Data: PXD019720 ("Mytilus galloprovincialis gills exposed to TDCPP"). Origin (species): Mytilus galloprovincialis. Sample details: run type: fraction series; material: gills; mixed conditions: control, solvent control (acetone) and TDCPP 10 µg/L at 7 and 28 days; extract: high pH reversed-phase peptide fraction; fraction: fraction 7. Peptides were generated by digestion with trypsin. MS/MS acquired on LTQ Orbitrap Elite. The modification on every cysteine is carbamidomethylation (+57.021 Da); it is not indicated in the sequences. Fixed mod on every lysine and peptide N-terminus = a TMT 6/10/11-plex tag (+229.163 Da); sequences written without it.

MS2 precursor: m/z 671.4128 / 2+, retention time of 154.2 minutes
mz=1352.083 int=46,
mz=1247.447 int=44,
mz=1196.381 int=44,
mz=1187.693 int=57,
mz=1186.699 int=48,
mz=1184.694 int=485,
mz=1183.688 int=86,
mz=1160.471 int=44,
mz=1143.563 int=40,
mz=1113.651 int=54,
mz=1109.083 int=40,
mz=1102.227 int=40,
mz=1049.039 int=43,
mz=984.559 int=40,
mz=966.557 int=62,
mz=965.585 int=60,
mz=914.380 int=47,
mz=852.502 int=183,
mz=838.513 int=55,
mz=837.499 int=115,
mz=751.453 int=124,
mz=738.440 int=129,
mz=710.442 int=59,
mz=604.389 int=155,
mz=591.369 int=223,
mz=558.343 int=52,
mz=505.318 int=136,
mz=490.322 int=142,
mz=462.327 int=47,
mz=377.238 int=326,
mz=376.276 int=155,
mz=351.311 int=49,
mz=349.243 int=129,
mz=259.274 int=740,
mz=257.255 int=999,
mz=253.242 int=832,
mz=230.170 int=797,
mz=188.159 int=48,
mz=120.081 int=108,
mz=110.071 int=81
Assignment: FITFVEK
Certainty: 0.99
Alternative assignments: none found
Molecular formula: C60[13C]8H106N10[15N]2O15 | Mass error: +0.1 ppm | Intensity explained: 42% | Bonds covered: 6 of 6 | Residues the ladder does not order: none
Peaks accounted for:
y1 376.276
y2 505.318
y3 604.389
y4 751.453
y5 852.502
y6 965.585
b1 377.238
b2 490.322
b3 591.369
b4 738.440
b5 837.499
b6 966.557
a1 349.243
a2 462.327
a4 710.442
imm(F) 120.081
tag ion 230.170